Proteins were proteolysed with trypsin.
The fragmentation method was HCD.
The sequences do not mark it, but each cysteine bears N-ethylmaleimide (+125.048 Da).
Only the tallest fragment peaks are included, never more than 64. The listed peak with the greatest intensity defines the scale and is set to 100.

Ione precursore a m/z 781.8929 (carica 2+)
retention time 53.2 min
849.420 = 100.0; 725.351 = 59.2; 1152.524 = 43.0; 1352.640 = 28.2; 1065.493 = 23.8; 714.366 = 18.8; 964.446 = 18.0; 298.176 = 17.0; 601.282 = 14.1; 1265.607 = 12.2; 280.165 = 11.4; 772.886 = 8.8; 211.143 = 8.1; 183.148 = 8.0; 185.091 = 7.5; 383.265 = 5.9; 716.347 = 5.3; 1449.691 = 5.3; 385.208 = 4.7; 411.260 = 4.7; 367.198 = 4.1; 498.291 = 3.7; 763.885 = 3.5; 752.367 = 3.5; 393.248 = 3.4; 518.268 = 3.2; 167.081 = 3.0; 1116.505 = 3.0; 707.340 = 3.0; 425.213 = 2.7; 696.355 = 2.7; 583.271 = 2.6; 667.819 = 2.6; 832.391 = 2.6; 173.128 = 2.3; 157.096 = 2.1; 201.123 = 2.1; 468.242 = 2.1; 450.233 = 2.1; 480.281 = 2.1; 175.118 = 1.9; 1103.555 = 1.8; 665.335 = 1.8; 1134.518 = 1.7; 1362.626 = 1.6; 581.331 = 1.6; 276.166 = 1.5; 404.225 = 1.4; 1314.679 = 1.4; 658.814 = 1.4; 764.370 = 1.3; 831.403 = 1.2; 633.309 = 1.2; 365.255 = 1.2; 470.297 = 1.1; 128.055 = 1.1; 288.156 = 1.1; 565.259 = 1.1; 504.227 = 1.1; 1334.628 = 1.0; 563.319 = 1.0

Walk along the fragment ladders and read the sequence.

The precursor ion at m/z 781.8929 carries charge 2+, so its neutral mass is 1561.771 Da.

The y ladder begins at 19.018 (water plus a proton) and is read from the C-terminus:
y1 175.118: +156.100 = R
y2 276.166: +101.048 = T
y3 404.225: +128.059 = Q
y4 518.268: +114.043 = N
y5 665.335: +147.067 = F
y6 752.367: +87.032 = S
y7 849.420: +97.053 = P
y8 964.446: +115.026 = D
y9 1065.493: +101.047 = T
y10 1152.524: +87.031 = S
y11 1265.607: +113.083 = L/I
y12 1352.640: +87.033 = S
y13 1449.691: +97.051 = P
Difference between MH+ and the last y ion: 113.09 = L/I

b ladder from the N-terminus, baseline proton = 1.007:
b2 211.143: +210.136 = possibly L/I + P
b3 298.176: +87.033 = S
b4 411.260: +113.084 = L/I
b5 498.291: +87.031 = S
b7 714.366: +216.075 = possibly D + T, or E + S

Peptide: IPSLSTDPSFNQTR | calculated mass: 1561.774 Da. Note that the steps do not separate L from I.

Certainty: 0.99
Peaks accounted for: internal-PS-CO (157.096) | internal-PS-H2O (167.081) | internal-SL-CO (173.128) | y1 (175.118) | a2 (183.148) | internal-PS (185.091) | internal-SL (201.123) | b2 (211.143) | y2 (276.166) | b3-H2O (280.165) | internal-SLS (288.156) | b3 (298.176) | a4 (383.265) | internal-PSLS (385.208) | b4-H2O (393.248) | y3 (404.225) | b4 (411.260) | y7 2+ (425.213) | a5 (470.297) | b5-H2O (480.281) | b5 (498.291) | y4 (518.268) | b6-H2O (581.331) | internal-PSLSTD (601.282) | y11 2+ (633.309) | y5 (665.335) | y12-H2O 2+ (667.819) | b7-H2O (696.355) | b7 (714.366) | y13-H2O 2+ (716.347) | y13 2+ (725.351) | y6 (752.367) | prec-H2O 2+ (772.886) | y7-H2O (831.403) | y7-NH3 (832.391) | y7 (849.420) | y8 (964.446) | y9 (1065.493) | y10-H2O (1134.518) | y10 (1152.524) | y11 (1265.607) | y12-H2O (1334.628) | y12 (1352.640) | y13 (1449.691)